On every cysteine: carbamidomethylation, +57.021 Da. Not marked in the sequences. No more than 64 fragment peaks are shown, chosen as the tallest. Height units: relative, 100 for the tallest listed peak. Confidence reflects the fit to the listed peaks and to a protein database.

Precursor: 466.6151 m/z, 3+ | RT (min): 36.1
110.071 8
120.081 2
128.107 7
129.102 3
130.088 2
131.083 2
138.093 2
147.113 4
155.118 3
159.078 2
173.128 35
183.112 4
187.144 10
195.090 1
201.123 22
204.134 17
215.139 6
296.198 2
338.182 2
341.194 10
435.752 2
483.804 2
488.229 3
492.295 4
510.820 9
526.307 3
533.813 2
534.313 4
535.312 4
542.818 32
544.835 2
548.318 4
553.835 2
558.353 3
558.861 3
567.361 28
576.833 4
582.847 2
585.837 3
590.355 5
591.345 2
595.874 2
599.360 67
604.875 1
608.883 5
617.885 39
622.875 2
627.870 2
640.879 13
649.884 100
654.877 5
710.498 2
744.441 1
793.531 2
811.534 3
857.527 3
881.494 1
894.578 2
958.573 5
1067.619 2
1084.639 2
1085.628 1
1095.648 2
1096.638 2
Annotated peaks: y1 +K (147.113) | y2 +G (204.134) | y3 +H (341.194) | y4 +M[Oxidation] (488.229) | y7++ +RLL (435.752) | y8++ +I (492.295) | y9 +T (1084.639) | y9++ (542.818) | y10++ +L (599.360) | y11++ +T (649.884) | b2 +VT (201.123) | y1-H2O (129.102) | y1-NH3 (130.088) | y9-CH4SO++ (510.820) | y9-H2O++ (533.813) | y10-CH4SO++ (567.361) | y10-H2O++ (590.355) | y11-CH4SO++ (617.885) | y11-H2O++ (640.879) | b2-H2O (183.112) | b3-H2O (296.198) | a2 (173.128) | int(TL-CO) (187.144) | int(HG) (195.090) | int(TL) (215.139) | immonium H (110.071)
Assignment: VTLTIRLLM[Oxidation]HGK 99%
Calculated monoisotopic mass: 1396.8224 Da; Precursor error: +0.7 ppm; Matched intensity: 82%; Bonds covered: 9 of 11; Observed mass: 1396.823 Da; Order not shown by the fragments: R6-L8

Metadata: The sample analysed here came from Homo sapiens. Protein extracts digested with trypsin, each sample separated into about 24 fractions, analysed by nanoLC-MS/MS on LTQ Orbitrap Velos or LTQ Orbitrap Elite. Fragmented using HCD.